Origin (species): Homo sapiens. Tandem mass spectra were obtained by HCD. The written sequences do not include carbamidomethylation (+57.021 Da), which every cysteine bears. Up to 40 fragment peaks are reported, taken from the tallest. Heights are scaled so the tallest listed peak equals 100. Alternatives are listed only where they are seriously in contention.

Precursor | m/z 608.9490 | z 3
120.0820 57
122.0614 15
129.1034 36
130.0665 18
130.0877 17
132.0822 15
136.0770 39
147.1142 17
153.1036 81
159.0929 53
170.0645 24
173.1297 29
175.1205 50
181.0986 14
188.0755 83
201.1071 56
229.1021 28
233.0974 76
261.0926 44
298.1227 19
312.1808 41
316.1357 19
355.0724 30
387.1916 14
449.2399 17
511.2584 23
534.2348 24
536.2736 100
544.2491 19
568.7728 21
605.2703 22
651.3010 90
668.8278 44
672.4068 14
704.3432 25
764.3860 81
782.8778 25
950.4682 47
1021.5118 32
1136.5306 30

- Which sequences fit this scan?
  1. MEPMSLDAWLDSHHR: very high, 99%

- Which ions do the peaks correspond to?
  175.1205 (y1), 312.1808 (y2), 449.2399 (y3), 536.2736 (y4), 651.3010 (y5), 764.3860 (y6), 950.4682 (y7), 1021.5118 (y8), 511.2584 (y8²⁺), 1136.5306 (y9), 568.7728 (y9²⁺), 668.8278 (y11²⁺), 782.8778 (y13²⁺), 261.0926 (b2), 233.0974 (a2), 201.1071 (internal-PM-CO), 229.1021 (internal-PM), 298.1227 (internal-PMS-H2O), 316.1357 (internal-PMS), 387.1916 (internal-SLDA), 544.2491 (internal-PMSLD), 159.0929 (immonium W)

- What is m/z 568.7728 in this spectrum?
  The ion at m/z 568.7728 is y9²⁺, corresponding to the last 9 residues (DAWLDSHHR), charge 2+.

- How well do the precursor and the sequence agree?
  Calculated m/z 608.9434 implies an error of +9.2 ppm.

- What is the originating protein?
  3-hydroxyanthranilate 3,4-dioxygenase (HAAO, P46952), residues 178 to 192.

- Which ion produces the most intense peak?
  m/z 536.2736, ion y4, the last 4 residues (SHHR), charge 1+.